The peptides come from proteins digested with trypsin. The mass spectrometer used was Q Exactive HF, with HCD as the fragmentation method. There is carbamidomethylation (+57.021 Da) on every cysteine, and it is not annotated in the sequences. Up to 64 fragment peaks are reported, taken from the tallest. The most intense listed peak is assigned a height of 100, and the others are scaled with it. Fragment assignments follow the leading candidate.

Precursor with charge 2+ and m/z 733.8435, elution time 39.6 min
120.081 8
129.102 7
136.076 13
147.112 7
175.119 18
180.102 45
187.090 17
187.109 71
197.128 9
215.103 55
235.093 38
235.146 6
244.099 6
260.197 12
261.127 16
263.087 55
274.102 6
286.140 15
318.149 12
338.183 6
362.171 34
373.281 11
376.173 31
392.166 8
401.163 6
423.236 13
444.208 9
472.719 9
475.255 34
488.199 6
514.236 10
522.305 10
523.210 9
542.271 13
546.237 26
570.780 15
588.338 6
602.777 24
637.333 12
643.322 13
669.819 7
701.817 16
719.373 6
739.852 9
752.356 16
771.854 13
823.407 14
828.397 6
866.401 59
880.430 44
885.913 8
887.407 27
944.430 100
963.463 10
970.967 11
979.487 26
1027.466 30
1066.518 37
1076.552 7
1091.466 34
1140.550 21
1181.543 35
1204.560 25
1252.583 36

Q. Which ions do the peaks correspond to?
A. Imm-F (120.081), y1 (175.119), a2 (187.109), b2 (215.103), int ADS (274.102), b3 (286.140), b4 (401.163), y3 (423.236), b5 (488.199), y4 (522.305), y5 (637.333), y6 (752.356), y7 (866.401), y8 (979.487), y9 (1066.518), y10 (1181.543), y11 (1252.583)

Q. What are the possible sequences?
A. DVADSLNDDVTFR (0.99)
Further peaks fit a co-eluting peptide: MMLM(ox)GPM(ox)TGFYR, charge 2, m/z 733.82; its peaks: b2 (263.087), y2 (338.183), b3 (376.173), b4 (523.210), y4 (542.271), y5 (643.322), y7 (887.407), y8 (944.430), y9 (1091.466)